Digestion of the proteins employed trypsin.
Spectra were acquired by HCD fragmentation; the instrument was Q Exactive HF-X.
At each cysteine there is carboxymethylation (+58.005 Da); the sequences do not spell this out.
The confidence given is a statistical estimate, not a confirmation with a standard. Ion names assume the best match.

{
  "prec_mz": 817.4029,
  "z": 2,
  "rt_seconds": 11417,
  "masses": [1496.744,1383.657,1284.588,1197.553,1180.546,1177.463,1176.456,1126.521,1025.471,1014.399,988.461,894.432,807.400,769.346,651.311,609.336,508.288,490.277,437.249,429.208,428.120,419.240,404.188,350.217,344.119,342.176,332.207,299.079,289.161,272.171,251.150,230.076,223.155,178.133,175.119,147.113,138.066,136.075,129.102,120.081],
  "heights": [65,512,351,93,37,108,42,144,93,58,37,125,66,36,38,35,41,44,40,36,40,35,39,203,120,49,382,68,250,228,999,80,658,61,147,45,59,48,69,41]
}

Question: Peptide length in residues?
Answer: The peptide is 15 residues long.

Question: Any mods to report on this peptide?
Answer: No reportable modification.

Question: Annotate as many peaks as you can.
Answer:
175.119: y1 +R
651.311: y5
807.400: y7 +GV
894.432: y8 +S
1025.471: y9 +M
1126.521: y10 +T
1197.553: y11 +A
1284.588: y12 +S
1383.657: y13 +V
1496.744: y14 +L
251.150: b2 +HL
350.217: b3 +V
437.249: b4 +S
508.288: b5 +A
609.336: b6 +T
332.207: b3-H2O
419.240: b4-H2O
490.277: b5-H2O
223.155: a2

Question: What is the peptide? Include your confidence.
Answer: HLVSATMSGVTTCLR
How sure: secure, 99%